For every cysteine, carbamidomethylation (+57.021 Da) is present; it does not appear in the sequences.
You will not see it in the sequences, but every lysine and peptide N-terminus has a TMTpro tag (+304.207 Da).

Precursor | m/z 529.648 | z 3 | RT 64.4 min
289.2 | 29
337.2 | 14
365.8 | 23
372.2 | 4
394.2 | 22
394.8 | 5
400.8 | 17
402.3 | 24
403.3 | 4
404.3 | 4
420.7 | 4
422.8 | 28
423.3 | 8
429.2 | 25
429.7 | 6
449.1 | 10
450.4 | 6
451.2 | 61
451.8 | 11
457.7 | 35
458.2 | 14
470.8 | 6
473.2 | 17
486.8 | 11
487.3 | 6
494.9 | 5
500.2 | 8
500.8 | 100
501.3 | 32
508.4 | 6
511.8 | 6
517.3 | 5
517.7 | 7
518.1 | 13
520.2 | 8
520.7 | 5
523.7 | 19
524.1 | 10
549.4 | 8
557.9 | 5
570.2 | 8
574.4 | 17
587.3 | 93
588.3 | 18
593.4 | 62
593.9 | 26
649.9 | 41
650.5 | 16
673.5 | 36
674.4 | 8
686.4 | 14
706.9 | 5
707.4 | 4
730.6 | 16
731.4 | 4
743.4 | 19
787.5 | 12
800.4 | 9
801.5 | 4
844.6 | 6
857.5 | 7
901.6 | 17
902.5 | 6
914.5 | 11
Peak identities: 289.2 = y2; 372.2 = y7++; 400.8 = y8++; 402.3 = y3; 403.3 = y3 isotope; 422.8 = b7++; 429.2 = y9++; 451.2 = b8++; 457.7 = y10++; 473.2 = y4; 500.8 = b9++; 517.3 = b2; 523.7 = p-H2O+++; 557.9 = b10++; 574.4 = b3; 587.3 = y5; 588.3 = y5 isotope; 593.4 = b11++; 649.9 = b12++; 673.5 = b4; 674.4 = b4 isotope; 686.4 = y6; 706.9 = b13++; 730.6 = b5; 731.4 = b5 isotope; 743.4 = y7; 787.5 = b6; 800.4 = y8; 801.5 = y8 isotope; 844.6 = b7; 857.5 = y9; 901.6 = b8; 902.5 = b8 isotope; 914.5 = y10
Best hit: VIGVGGGGVNAINR (prob. 99%)
Mods: only the fixed ones
Elemental formula: C62[13C]7H120N20[15N]2O20
Intensity explained: 71%
Bond coverage: 12 of 13
Source protein: Cell division protein FtsZ (ftsZ, A0A291Q5K3)
Position in protein: 13-26
Species: Streptomyces formicae

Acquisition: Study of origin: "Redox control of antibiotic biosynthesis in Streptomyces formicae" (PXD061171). Sample organism: Streptomyces formicae. Recorded for this sample: material: whole-cell biomass; medium: SFM agar; time: 5 days growth. Enzyme used for proteolysis: trypsin. Spectra were recorded on Orbitrap Eclipse using CID fragmentation. Fragments were measured at unit resolution, so match them within 0.5 m/z.